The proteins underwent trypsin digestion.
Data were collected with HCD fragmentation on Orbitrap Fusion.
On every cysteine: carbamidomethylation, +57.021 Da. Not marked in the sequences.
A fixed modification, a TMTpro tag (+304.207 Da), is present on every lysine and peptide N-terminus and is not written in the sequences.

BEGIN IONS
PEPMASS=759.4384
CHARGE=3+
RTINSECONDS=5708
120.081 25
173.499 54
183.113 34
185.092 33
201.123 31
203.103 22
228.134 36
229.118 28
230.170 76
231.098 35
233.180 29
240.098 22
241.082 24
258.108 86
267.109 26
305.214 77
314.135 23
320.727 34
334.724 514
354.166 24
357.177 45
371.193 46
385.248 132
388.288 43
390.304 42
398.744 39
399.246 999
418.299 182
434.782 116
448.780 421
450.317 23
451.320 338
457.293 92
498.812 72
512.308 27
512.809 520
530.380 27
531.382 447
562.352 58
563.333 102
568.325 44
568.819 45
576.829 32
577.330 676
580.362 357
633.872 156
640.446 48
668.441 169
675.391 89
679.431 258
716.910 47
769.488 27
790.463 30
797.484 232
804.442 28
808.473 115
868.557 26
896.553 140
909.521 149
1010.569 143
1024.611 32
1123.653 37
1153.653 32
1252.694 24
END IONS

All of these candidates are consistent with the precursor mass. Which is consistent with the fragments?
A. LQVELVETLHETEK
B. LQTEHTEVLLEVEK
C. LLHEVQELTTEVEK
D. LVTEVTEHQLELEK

LLHEVQELTTEVEK, option C. Number of matched b and y ions: 3 for A, 5 for B, 21 for C and 3 for D.

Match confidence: 99%
Peak annotations:
- internal-TT-H2O, 185.092
- internal-EV-CO, 201.123
- internal-TT, 203.103
- internal-VQ, 228.134
- internal-EV, 229.118
- internal-TE, 231.098
- internal-QE-H2O, 240.098
- internal-QE, 258.108
- internal-HE, 267.109
- intact tag, 305.214
- b3++, 334.724
- internal-EVQ, 357.177
- internal-QEL, 371.193
- a1, 390.304
- b4++, 399.246
- b1, 418.299
- b5++, 448.780
- y1, 451.320
- b6++, 512.809
- b2, 531.382
- y2-H2O, 562.352
- y2-NH3, 563.333
- b7-H2O++, 568.325
- b7-NH3++, 568.819
- b7++, 577.330
- y2, 580.362
- b8++, 633.872
- a3, 640.446
- b3, 668.441
- b9-H2O++, 675.391
- y3, 679.431
- a4, 769.488
- y4-H2O, 790.463
- b4, 797.484
- y4, 808.473
- a5, 868.557
- b5, 896.553
- y5, 909.521
- y6, 1010.569
- b6, 1024.611
- y7, 1123.653
- b7, 1153.653
- y8, 1252.694